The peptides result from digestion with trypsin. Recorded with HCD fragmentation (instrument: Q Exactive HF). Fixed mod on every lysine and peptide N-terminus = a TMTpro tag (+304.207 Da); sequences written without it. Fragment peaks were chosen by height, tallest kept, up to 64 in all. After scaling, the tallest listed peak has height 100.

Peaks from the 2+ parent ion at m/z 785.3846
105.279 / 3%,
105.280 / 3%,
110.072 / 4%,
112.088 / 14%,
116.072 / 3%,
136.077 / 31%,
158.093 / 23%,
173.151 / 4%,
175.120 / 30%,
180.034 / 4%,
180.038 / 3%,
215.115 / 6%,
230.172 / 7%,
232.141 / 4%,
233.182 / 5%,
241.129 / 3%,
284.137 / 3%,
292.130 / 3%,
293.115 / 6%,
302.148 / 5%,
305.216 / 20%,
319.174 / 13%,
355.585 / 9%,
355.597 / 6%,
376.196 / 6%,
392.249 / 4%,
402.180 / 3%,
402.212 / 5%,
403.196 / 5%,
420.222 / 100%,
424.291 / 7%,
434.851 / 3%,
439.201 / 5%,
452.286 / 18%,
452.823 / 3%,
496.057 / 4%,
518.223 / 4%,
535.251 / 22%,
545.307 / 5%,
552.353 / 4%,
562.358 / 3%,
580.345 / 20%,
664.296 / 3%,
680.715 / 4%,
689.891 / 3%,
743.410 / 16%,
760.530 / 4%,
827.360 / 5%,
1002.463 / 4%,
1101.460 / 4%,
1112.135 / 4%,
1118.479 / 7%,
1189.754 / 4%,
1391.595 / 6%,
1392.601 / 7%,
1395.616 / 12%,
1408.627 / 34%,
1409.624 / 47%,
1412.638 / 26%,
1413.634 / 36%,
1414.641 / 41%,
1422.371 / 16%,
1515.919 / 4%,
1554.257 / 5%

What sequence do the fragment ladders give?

For precursor m/z 785.3846 and charge 2+: neutral mass 1568.755 Da.

y fragments, read from the C-terminus, starting with one water and one proton (19.018):
y1 175.120: +156.102 = R
y2 232.141: +57.021 = G
y3 319.174: +87.033 = S
y4 420.222: +101.048 = T
y5 535.251: +115.029 = D
y6 664.296: +129.045 = E
y7 827.360: +163.064 = Y
y9 1118.479: +291.119 = possibly Q + Y
End of the y ladder to MH+: 451.28 = F with the terminal +304.21

The b ladder begins at 1.007 (a proton) and is read from the N-terminus:
b1 452.286: +451.279 = F with the terminal +304.21
b2 580.345: +128.059 = Q
b3 743.410: +163.065 = Y

The matched peptide is FQYYEDTSGR, calculated mass 1568.743 Da.

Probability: 99%
Matched peaks: imm R-NH3 = 112.088 | imm Y = 136.077 | y1-NH3 = 158.093 | y1 = 175.120 | y2-NH3 = 215.115 | y2 = 232.141 | internal QY = 292.130 | internal YE = 293.115 | y3-NH3 = 302.148 | whole tag = 305.216 | y3 = 319.174 | y4-H2O = 402.212 | y4-NH3 = 403.196 | y4 = 420.222 | a1 = 424.291 | b1 = 452.286 | y5-NH3 = 518.223 | y5 = 535.251 | a2 = 552.353 | b2 = 580.345 | y6 = 664.296 | b3 = 743.410 | y7 = 827.360 | y9-NH3 = 1101.460 | y9 = 1118.479